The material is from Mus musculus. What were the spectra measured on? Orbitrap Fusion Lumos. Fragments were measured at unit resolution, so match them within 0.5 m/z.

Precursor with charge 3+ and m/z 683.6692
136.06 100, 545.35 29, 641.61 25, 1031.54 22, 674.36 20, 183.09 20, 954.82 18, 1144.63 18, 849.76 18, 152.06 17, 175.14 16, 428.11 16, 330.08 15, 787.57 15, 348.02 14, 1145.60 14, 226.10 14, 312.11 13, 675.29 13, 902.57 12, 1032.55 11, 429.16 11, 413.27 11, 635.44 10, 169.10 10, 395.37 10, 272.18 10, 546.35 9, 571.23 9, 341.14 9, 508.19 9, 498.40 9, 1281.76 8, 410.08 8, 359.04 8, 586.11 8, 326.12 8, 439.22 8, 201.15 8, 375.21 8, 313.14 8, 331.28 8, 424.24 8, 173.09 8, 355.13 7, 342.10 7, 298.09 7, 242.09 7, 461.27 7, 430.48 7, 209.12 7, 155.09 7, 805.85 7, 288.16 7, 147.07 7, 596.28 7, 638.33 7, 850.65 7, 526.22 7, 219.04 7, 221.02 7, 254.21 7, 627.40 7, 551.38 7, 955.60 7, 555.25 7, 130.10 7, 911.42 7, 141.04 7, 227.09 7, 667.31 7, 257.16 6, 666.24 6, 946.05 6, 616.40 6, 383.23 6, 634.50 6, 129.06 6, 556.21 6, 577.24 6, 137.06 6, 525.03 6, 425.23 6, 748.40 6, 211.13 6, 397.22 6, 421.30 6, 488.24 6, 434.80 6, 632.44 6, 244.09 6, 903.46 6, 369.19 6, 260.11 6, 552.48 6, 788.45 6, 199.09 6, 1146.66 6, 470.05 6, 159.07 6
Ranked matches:
1. ASLS(ph)DLTHLEDIEGLTVR [low]
2. AS(ph)LSDLTHLEDIEGLTVR [very low]
From protein: E3 ubiquitin-protein ligase rififylin (Rffl, Q6ZQM0)
Protein's organism: Mus musculus
Fragment matches (best match): 141.04 is b2-H2O; 159.07 is b2; 175.14 is y1; 254.21 is b3-H2O; 257.16 is y2-NH3; 272.18 is b3; 341.14 is b4-H3PO4; 375.21 is y3; 428.11 is y11 3+; 439.22 is b4; 488.24 is y4; 545.35 is y5; 546.35 is y5 13C; 641.61 is y11 2+; 667.31 is b6; 674.36 is y6; 748.40 is y13 2+; 787.57 is y7; 788.45 is y7 13C; 902.57 is y8; 903.46 is y8 13C; 946.05 is y16 2+; 1031.54 is y9; 1032.55 is y9 13C; 1144.63 is y10; 1145.60 is y10 13C; 1281.76 is y11